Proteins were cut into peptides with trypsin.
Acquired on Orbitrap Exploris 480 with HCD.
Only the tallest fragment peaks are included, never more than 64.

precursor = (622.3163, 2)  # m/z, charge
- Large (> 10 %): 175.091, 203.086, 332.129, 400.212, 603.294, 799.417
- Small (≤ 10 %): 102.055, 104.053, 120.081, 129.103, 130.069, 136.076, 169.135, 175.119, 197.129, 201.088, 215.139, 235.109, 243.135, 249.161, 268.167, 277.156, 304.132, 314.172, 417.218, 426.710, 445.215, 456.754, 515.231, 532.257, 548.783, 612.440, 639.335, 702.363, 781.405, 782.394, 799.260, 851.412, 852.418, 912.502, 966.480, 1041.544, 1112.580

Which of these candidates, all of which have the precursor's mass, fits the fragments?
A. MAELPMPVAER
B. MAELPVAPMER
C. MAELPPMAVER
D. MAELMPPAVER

B

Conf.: almost certain
Annotated peaks: 102.055 is immonium E | 104.053 is immonium M | 169.135 is internal PV-CO | 175.091 is a2 | 175.119 is y1 | 197.129 is internal PV | 201.088 is internal AE | 203.086 is b2 | 215.139 is internal EL-CO | 243.135 is internal EL | 268.167 is internal PVA | 304.132 is a3 | 314.172 is internal AEL | 332.129 is b3 | 400.212 is y7^2 | 417.218 is a4 | 445.215 is b4 | 456.754 is y8^2 | 515.231 is y4-NH3 | 532.257 is y4 | 603.294 is y5 | 702.363 is y6 | 781.405 is y7-H2O | 782.394 is y7-NH3 | 799.417 is y7 | 912.502 is y8 | 1041.544 is y9 | 1112.580 is y10